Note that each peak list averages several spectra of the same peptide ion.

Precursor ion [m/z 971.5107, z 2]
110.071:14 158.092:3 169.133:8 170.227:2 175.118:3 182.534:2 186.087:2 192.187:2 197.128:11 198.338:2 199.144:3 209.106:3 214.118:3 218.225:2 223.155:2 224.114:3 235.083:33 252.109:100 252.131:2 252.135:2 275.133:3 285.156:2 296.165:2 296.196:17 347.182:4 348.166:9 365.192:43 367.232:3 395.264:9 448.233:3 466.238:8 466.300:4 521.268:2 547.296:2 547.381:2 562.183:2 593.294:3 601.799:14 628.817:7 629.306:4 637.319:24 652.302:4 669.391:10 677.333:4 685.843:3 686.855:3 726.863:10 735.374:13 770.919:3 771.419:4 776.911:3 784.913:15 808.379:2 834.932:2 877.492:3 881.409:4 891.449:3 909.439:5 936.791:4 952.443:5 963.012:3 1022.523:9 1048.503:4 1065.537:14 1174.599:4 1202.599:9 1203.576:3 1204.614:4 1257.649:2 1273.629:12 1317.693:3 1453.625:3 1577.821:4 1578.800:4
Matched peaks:
- y3 +NAA, 275.133
- y7, 669.391
- y9 +HA, 877.492
- y16, 1577.821
- b2 +NH, 252.109
- b3 +L, 365.192
- b4 +T, 466.238
- b6 +GE, 652.302
- b8 +TQ, 881.409
- b9 +A, 952.443
- b10 +L, 1065.537
- b11 +H, 1202.599
- b11²⁺, 601.799
- b12 +A, 1273.629
- b12²⁺, 637.319
- b13²⁺ +P, 685.843
- b14²⁺ +V, 735.374
- b15²⁺ +V, 784.913
- b17²⁺ +VN, 891.449
- b2-NH3, 235.083
- b3-H2O, 347.182
- b3-NH3, 348.166
- b4-H2O, 448.233
- b10-NH3, 1048.503
- b11-NH3²⁺, 593.294
- b13-NH3²⁺, 677.333
- b14-NH3²⁺, 726.863
- a2, 224.114
- a11, 1174.599
- p-NH3²⁺, 963.012
- internal-NA-CO, 158.092
- internal-PV-CO, 169.133
- internal-NA, 186.087
- internal-PV, 197.128
- internal-VV, 199.144
- internal-HA, 209.106
- internal-VN, 214.118
- internal-VNA, 285.156
- internal-PVV, 296.196
- internal-APVV, 367.232
- internal-PVVV, 395.264
- imm(H), 110.071
- y16+i, 1578.800
Top candidate: NHLTGETQALHAPVVVNAA (very high)
Cleavages seen: 14 of 18 | Protein match: Anaerobic glycerol-3-phosphate dehydrogenase subunit A (glpA, P0A9C0)

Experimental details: Biological source: Escherichia coli. The technique used to fragment the peptides was HCD.